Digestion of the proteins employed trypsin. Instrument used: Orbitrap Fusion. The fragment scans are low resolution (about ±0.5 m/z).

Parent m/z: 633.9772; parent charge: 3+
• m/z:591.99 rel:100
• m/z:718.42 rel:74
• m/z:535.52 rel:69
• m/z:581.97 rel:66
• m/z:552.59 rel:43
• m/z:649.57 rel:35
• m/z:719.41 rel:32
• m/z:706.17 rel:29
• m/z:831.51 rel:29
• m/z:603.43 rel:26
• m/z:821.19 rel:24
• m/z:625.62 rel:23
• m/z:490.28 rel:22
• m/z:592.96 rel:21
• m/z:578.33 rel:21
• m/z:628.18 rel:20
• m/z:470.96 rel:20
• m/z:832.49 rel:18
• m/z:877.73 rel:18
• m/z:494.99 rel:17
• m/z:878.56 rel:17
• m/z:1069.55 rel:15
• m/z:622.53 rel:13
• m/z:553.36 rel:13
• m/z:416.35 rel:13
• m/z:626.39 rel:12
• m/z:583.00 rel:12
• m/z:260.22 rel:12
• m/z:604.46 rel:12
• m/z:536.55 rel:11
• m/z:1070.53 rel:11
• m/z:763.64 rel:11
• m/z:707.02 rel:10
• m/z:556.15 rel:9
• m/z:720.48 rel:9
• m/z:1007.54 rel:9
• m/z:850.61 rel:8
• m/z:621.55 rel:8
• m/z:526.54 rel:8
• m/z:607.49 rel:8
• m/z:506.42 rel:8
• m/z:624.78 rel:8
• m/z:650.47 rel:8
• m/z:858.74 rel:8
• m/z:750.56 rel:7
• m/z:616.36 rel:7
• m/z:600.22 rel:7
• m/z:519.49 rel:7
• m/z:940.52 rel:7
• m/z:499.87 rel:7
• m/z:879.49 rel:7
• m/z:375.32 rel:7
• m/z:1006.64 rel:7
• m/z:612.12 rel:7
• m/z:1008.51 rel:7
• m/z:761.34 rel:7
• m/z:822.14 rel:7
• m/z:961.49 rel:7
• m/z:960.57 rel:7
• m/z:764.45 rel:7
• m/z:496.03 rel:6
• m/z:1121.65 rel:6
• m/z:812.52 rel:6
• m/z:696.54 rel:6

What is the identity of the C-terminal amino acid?
Lysine, symbol K.

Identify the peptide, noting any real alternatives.
IARPEEDEELDIDDIK (0.99)

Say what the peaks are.
260.22  y2
375.32  y3
416.35  y7++
470.96  b8++
490.28  y4
535.52  b9++
591.99  b10++
603.43  y5
604.46  y5 isotope
628.18  parent-H2O+++
649.57  b11++
696.54  b6
706.17  b12++
718.42  y6
719.41  y6 isotope
763.64  b13++
821.19  b14++
831.51  y7
832.49  y7 isotope
858.74  y14++
877.73  b15++
940.52  b8
960.57  y8
1069.55  b9
1070.53  b9 isotope

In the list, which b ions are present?
b6, b8, b9, b10, b11, b12, b13, b14 and b15.

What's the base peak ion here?
The m/z 591.99 peak is b10++, meaning the first 10 residues (IARPEEDEEL), charge 2+.

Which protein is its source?
Endonuclease MutS2 (mutS2, A0ABT5ULN1), residues 630 to 645.